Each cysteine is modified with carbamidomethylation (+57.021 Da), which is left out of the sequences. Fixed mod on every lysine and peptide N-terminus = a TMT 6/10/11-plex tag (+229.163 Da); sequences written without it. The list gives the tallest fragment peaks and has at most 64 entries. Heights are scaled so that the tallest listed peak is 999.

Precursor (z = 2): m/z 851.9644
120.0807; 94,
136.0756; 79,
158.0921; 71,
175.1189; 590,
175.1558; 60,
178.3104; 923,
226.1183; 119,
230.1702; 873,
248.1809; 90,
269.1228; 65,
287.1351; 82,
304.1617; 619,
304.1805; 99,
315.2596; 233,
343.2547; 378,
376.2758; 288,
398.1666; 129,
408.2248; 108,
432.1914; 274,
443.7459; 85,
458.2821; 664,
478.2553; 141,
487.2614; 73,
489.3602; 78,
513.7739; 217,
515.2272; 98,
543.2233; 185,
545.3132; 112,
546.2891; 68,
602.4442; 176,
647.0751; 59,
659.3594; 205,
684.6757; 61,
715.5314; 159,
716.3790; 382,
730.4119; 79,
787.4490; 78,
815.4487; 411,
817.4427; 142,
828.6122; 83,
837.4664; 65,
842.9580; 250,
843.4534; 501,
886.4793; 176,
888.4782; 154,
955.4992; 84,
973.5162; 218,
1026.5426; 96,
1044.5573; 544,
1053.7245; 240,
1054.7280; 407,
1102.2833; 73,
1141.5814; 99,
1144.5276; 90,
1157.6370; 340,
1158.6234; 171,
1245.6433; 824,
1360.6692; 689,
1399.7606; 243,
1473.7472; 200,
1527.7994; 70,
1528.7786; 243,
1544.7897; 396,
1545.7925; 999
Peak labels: [(175.1189, "y1"), (304.1617, "y2"), (546.2891, "y4"), (730.4119, "y6"), (817.4427, "y7"), (888.4782, "y8"), (1245.6433, "y12"), (1360.6692, "y13"), (343.2547, "b1"), (458.2821, "b2"), (545.3132, "b3"), (659.3594, "b4"), (716.3790, "b5"), (815.4487, "b6"), (886.4793, "b7"), (973.5162, "b8"), (1044.5573, "b9"), (1157.6370, "b10"), (1399.7606, "b12"), (158.0921, "y1-NH3"), (287.1351, "y2-NH3"), (1141.5814, "y11-NH3"), (955.4992, "b8-H2O"), (1026.5426, "b9-H2O"), (315.2596, "a1"), (787.4490, "a6"), (842.9580, "p-H2O++"), (843.4534, "p-NH3++"), (230.1702, "intact tag")]
Putative peptide: IDSNGVASALLEER
Confidence: 99%
Mods: only the fixed ones; Calculated monoisotopic mass: 1701.9100 Da; Neutral mass: 1701.914 Da; Order not fixed by the main ion series: L11-E12

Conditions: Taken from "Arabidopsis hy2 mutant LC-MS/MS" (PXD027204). Species sampled: Arabidopsis thaliana. Experimental condition: strain: Col-4; material: seedlings; genotype: wild type; medium: half-strength Murashige and Skoog, 1% sucrose, agar; fraction: 5. Protease for the digest: trypsin. The peptide ions were fragmented by HCD; the mass spectrometer was Orbitrap Fusion Lumos.